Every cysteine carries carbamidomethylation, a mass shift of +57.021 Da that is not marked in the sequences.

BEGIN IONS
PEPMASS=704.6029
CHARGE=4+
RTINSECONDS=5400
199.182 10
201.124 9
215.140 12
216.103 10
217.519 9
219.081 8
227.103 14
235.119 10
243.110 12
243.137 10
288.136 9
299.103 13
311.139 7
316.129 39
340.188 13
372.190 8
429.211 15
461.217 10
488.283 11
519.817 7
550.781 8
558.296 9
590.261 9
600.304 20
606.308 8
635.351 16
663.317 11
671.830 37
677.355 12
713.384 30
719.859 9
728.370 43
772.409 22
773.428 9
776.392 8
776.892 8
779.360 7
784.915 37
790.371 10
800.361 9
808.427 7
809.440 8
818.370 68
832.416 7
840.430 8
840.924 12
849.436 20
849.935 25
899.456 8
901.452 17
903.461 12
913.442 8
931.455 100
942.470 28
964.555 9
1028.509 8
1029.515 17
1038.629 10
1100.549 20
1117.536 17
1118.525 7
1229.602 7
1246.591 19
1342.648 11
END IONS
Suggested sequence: SMGGKEDLIWELLNQAQEHFGK(+42.01)DK, very weak
Measured neutral mass: 2814.382 Da
Peak assignments:
215.140: int EL-CO
219.081: b2
243.110: int NQ
243.137: int EL
288.136: int WE-CO
316.129: int WE
372.190: int GGKE
429.211: int IWE
461.217: b5
590.261: b6
663.317: y11-H2O++
671.830: b12-NH3++
719.859: y12-H2O++
728.370: b13-NH3++
776.392: y13-H2O++
776.892: y13-NH3++
800.361: b8-H2O
818.370: b8
840.924: y14-H2O++
849.935: y14++
903.461: a9
913.442: b9-H2O
931.455: b9
1117.536: b10
1229.602: y10
1246.591: b11
1342.648: b12-NH3

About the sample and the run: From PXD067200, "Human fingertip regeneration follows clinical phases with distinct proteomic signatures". Sample species: Homo sapiens. Sample conditions: material: wound fluid; clinical group: fingertip amputation wound; treatment: silicone finger cap. Peptides were produced with trypsin as the protease. Tandem mass spectra were obtained on Q Exactive HF.